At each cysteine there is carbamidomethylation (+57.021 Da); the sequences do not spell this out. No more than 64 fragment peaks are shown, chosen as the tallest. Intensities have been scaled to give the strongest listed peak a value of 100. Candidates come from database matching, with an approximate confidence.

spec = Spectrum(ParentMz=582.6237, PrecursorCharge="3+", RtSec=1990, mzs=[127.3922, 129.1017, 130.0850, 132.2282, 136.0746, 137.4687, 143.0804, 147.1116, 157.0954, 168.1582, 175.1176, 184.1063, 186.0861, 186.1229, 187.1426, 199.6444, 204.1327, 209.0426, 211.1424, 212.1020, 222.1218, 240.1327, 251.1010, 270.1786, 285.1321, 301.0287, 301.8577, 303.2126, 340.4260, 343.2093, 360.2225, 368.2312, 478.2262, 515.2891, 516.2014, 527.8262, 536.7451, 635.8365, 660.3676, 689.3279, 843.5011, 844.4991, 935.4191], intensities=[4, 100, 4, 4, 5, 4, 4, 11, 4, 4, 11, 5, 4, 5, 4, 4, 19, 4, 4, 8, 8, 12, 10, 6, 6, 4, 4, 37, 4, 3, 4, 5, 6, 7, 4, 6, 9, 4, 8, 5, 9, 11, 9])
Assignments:
| m/z | ion |
|---|---|
| 129.10 | y1-H2O |
| 204.13 | y2 |
| 240.13 | b2-H2O |
| 147.11 | y1 |
| 935.42 | y9 |
| 536.75 | y10(2+) |
| 660.37 | y7 |
| 186.12 | y2-H2O |
| 360.22 | y4 |
| 130.09 | y1-NH3 |
Top hit: EKGVLFHCDATQGVGK, good
Mods: only the fixed ones; Molecular formula: C75H120N22O24S; Matched intensity: 46%; Bond coverage: 6 of 15; Precursor neutral mass: 1744.849 Da; Residues the ladder does not order: E1-F6, C8-D9, A10-Q12, G13-V14

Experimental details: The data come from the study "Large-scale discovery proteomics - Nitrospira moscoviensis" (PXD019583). Source species: Nitrospira moscoviensis. The enzyme used for digestion was trypsin. The mass spectrometer was Q Exactive.